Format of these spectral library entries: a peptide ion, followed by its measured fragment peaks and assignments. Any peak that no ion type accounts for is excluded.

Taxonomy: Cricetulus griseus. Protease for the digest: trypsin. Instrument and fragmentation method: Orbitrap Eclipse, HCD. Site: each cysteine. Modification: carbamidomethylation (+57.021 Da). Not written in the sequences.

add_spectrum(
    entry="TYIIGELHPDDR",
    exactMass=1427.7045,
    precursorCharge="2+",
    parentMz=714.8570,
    x=[938.433, 265.117, 237.123, 1051.519, 290.146, 175.119, 502.227, 378.203, 639.280, 526.261, 1164.595, 405.175, 752.377, 1236.602, 582.809, 664.336, 881.419, 469.722],
    RelativeIntensity=[999, 864, 647, 569, 506, 477, 477, 370, 319, 293, 283, 273, 215, 176, 173, 172, 161, 149],
    ion=["y8", "b2", "a2", "y9", "y2", "y1", "y4", "b3", "y5", "y9++", "y10", "y3", "y6", "b11-H2O", "y10++", "y11++", "y7", "y8++"]
)
Probability: 0.99

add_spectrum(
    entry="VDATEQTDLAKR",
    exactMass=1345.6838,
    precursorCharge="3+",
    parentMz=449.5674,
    x=[703.408, 624.313, 531.282, 566.800, 831.468, 215.102, 187.107, 471.752, 960.508, 231.097, 602.365, 487.334, 175.118, 407.724, 615.312, 203.102, 557.797, 480.756, 374.251, 187.072, 416.235, 159.076, 522.771, 288.119, 814.442, 270.109, 173.092, 522.279, 145.097, 303.214, 942.493, 558.292, 813.451, 286.140, 1061.551, 407.232, 213.087, 155.081],
    RelativeIntensity=[999, 992, 893, 824, 812, 769, 762, 514, 460, 425, 411, 401, 380, 377, 351, 347, 292, 279, 238, 238, 229, 220, 217, 195, 192, 182, 176, 159, 150, 143, 143, 131, 118, 118, 113, 111, 110, 104],
    ion=["y6", "y11++", "y9++", "y10++", "y7", "b2", "a2", "y8-H2O++", "y8", "internal TE", "y5", "y4", "y1", "y7-NH3++", "y11-H2O++", "internal TE-CO", "y10-H2O++", "y8++", "y3", "internal DA", "y7++", "internal DA-CO", "y9-NH3++", "internal DAT", "y7-NH3", "internal DAT-H2O", "internal AT", "y9-H2O++", "internal AT-CO", "y2", "y8-H2O", "y10-NH3++", "y7-H2O", "b3", "y9", "y7-H2O++", "internal TE-H2O", "internal AT-H2O"]
)
Probability: 0.99

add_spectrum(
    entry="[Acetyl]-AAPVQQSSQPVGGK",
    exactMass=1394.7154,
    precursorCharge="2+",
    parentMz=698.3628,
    x=[606.321, 457.276, 169.133, 759.397, 261.155, 1015.513, 325.186, 887.457, 998.489, 197.128, 641.839, 499.255, 597.809, 282.144, 672.368, 1211.635, 870.430, 1114.577, 453.245, 204.134, 508.261, 257.124, 147.112, 540.273, 381.213, 396.223, 997.501, 185.092, 869.445, 568.313, 633.323, 169.097, 268.165, 585.336, 342.213, 627.312, 597.314, 353.218],
    RelativeIntensity=[999, 796, 519, 500, 488, 448, 447, 385, 297, 293, 276, 233, 224, 210, 190, 175, 173, 165, 162, 106, 103, 98, 86, 69, 67, 67, 62, 61, 57, 54, 53, 52, 52, 51, 47, 45, 43, 41],
    ion=["y12++", "y5", "internal PV-CO", "y8", "y3", "y10", "internal PVQ", "y9", "y10-NH3", "internal PV", "y13++", "y10-H2O++", "y12-NH3++", "b3", "y7", "y12", "y9-NH3", "y11", "internal PVQQ", "y2", "y10++", "internal QQ", "y1", "internal PVQQS", "b4", "internal APVQ", "y10-H2O", "b2", "y9-H2O", "y6-NH3", "y13-NH3++", "internal AP", "internal APV", "y6", "y4-H2O", "internal PVQQSS", "y12-H2O++", "a4"]
)
Probability: 0.99

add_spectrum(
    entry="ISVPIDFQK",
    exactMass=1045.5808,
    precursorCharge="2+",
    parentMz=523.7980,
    x=[747.400, 201.123, 374.205, 173.128, 846.458, 537.262, 282.180, 183.113, 933.500, 120.080, 601.297, 422.237, 650.353, 258.144, 326.172, 129.102, 147.113, 423.740, 473.240, 729.389, 275.169, 391.158, 229.118],
    RelativeIntensity=[999, 372, 367, 338, 258, 174, 171, 167, 154, 147, 119, 108, 107, 107, 102, 98, 79, 71, 65, 48, 41, 38, 35],
    ion=["y6", "b2", "y6++", "a2", "y7", "y4", "b3-H2O", "b2-H2O", "y8", "imm. F", "internal PIDFQ", "y3", "y5", "y2-NH3", "internal PID", "y1-H2O", "y1", "y7++", "internal PIDF", "y6-H2O", "y2", "internal DFQ", "internal ID"]
)
Probability: 0.99